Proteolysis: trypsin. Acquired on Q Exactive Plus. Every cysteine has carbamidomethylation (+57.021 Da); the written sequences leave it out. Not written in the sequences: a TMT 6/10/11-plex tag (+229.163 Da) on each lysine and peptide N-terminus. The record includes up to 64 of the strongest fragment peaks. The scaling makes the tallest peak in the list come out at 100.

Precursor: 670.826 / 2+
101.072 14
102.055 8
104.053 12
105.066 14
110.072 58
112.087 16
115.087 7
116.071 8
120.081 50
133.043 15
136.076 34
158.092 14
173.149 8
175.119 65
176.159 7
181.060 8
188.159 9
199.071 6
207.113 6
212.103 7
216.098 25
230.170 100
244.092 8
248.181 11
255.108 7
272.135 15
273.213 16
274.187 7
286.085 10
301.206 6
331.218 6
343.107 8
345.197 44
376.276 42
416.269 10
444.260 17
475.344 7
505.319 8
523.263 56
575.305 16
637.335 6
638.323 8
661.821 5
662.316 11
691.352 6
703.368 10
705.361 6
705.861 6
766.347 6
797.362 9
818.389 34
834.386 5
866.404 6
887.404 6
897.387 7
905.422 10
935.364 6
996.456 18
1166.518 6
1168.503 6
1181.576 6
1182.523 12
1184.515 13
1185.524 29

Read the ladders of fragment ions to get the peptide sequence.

Taking the precursor at m/z 670.826 with its charge of 2+, we get a neutral mass of 1339.637 Da.

Reading from the C-terminal end, the y series starts at water plus a proton (19.018):
y1 175.119: +156.101 = R
y ion 523.263: +348.144 = an unread stretch
y ion 766.347: +243.084 = a gap consistent with D + Q, or E + N, or G + W
y ion 897.387: +131.040 = M
y ion 996.456: +99.069 = V
Remainder from the last y ion to MH+: 344.19 = D with the terminal +229.16

Reading the b ions from the N-terminus, with a proton (1.007) as the start:
b1 345.197: +344.190 = D with the terminal +229.16
b2 444.260: +99.063 = V
b3 575.305: +131.045 = M
b4 703.368: +128.063 = Q
b5 818.389: +115.021 = D
b6 905.422: +87.033 = S
Delta (MH+ - H2O - last b): 417.21 = an unread stretch

The complement of y 175.119 lies 261.11 from b 905.422: a gap consistent with F + N

From these steps alone: DVMQDS<261.11>R.

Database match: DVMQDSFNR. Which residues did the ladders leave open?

- FN: calculated 261.111, observed 261.11
Total: 1339.639 Da calculated, 1339.637 Da from the precursor.

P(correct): 0.99
Assignments: 230.170 (intact tag), 175.119 (y(1)), 523.263 (y(4)), 120.081 (imm. F), 345.197 (b(1)), 818.389 (b(5)), 216.098 (internal-QD-28), 996.456 (y(8)), 444.260 (b(2)), 575.305 (b(3)), 112.087 (imm. R-17), 272.135 (y(2)-17), 158.092 (y(1)-17), 101.072 (imm. Q), 104.053 (imm. M), 662.316 (precursor-17^2), 703.368 (b(4)), 905.422 (b(6)), 416.269 (a(2)), 244.092 (internal-QD), 897.387 (y(7)), 766.347 (y(6)), 887.404 (b(6)-18), 661.821 (precursor-18^2)